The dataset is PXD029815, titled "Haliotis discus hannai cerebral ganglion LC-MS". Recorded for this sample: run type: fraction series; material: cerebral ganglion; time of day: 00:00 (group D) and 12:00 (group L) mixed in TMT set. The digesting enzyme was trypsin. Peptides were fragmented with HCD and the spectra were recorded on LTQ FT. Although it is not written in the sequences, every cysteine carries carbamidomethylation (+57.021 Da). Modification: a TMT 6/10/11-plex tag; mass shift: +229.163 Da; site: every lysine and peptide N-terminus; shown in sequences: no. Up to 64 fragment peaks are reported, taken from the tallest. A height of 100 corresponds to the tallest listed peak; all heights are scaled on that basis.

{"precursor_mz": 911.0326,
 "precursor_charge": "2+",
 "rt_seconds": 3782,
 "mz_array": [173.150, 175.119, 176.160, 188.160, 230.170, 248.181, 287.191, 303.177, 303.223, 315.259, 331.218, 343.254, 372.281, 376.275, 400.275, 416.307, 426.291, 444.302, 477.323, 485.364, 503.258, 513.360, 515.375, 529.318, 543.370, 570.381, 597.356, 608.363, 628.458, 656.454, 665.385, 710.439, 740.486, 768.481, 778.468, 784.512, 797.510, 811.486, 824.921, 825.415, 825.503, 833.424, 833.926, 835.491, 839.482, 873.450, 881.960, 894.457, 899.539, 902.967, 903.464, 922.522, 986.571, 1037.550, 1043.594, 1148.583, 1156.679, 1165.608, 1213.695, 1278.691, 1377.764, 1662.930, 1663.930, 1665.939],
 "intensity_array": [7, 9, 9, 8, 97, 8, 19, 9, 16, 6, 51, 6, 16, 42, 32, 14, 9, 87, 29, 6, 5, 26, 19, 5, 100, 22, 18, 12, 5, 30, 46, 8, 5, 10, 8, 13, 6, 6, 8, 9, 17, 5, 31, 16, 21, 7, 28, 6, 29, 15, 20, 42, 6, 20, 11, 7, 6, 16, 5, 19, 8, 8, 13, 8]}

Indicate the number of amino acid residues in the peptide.
13 residues.

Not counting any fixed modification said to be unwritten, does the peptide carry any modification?
No, none.

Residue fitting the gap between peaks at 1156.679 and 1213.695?
Delta = 57.016; match: glycine (G) (residue mass 57.021).

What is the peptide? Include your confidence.
TLVIQDSGIGMTK
How sure: 99%

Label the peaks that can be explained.
376.275 [y1]; 477.323 [y2]; 608.363 [y3]; 665.385 [y4]; 778.468 [y5]; 835.491 [y6]; 922.522 [y7]; 1037.550 [y8]; 1165.608 [y9]; 1278.691 [y10]; 1377.764 [y11]; 331.218 [b1]; 444.302 [b2]; 543.370 [b3]; 656.454 [b4]; 784.512 [b5]; 899.539 [b6]; 986.571 [b7]; 1043.594 [b8]; 1156.679 [b9]; 1213.695 [b10]; 1148.583 [y9-NH3]; 426.291 [b2-H2O]; 303.223 [a1]; 416.307 [a2]; 515.375 [a3]; 628.458 [a4]; 230.170 [whole tag]

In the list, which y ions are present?
y1, y2, y3, y4, y5, y6, y7, y8, y9, y10 and y11.

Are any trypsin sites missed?
No missed cleavages.